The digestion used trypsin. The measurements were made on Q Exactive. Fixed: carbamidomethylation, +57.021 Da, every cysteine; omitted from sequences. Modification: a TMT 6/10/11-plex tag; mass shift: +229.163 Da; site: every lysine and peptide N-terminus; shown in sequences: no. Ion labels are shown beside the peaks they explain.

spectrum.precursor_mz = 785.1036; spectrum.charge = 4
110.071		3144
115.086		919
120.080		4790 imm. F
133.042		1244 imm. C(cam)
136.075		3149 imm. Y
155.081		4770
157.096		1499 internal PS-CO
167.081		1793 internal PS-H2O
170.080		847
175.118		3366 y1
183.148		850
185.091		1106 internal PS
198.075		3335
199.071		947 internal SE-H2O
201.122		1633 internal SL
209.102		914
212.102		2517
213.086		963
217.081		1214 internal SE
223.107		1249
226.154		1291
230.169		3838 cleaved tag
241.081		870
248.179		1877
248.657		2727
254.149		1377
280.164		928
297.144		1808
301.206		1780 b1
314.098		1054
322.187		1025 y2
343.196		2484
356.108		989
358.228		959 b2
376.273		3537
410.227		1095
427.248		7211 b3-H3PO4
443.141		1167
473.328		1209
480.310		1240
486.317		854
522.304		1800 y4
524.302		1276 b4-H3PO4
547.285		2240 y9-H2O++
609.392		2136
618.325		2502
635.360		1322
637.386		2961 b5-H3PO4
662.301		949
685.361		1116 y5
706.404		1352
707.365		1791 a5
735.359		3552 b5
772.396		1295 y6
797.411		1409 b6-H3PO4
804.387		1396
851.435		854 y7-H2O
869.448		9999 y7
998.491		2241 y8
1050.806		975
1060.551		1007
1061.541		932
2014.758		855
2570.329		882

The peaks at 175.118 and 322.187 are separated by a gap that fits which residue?
The gap comes to 147.069. The residue that fits is phenylalanine (F), residue mass 147.068.

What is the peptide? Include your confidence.
AGS[Phospho]PLCNSNLQDSEEDIEPSYSLFR
How sure: 0.99

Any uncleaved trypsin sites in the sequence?
Missed sites: 0.

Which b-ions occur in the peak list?
b1, b2 and b5.

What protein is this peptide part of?
Rho GTPase-activating protein 35 (ARHGAP35, Q9NRY4), residues 973 to 997.

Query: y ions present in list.
y1, y2, y4, y5, y6, y7 and y8.